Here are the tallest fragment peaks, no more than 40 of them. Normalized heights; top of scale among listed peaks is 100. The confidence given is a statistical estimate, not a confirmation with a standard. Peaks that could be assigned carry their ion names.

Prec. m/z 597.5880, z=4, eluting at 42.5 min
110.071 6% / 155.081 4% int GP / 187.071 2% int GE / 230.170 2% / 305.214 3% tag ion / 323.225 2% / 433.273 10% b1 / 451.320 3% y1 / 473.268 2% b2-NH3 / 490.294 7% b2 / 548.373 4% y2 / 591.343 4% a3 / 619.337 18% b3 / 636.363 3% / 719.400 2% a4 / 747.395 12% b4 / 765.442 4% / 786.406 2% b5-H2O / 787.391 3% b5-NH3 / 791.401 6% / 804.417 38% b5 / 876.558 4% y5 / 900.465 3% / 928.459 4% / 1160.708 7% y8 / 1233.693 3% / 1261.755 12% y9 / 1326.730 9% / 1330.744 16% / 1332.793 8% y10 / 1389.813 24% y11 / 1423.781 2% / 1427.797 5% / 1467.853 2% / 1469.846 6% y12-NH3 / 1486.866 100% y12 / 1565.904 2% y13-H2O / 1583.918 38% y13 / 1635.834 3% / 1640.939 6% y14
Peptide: (+304.21)-QGEQGPPGATGNIATRPK(+304.21) (0.99)
Mods: a TMTpro tag on the N-terminus and a TMTpro tag on K18
Chemical formula: C90[13C]14H173N27[15N]4O32
Theoretical neutral mass: 2386.3214 Da
Precursor error: +0.6 ppm
Share of listed intensity explained: 82%
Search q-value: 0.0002
Precursor neutral mass: 2386.323 Da

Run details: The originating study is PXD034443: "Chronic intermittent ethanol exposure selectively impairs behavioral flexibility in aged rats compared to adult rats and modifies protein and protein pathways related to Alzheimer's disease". Sample origin: Rattus norvegicus. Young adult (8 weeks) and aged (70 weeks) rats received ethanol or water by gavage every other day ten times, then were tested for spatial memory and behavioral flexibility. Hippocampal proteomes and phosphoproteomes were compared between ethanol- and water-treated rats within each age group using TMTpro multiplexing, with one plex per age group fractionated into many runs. Experimental condition: material: hippocampus; time: young adult (8 weeks old at start); tmt mix: ethanol gavage and water gavage rats; fraction: 1. Peptides were produced with trypsin as the protease. The instrument was Q Exactive HF.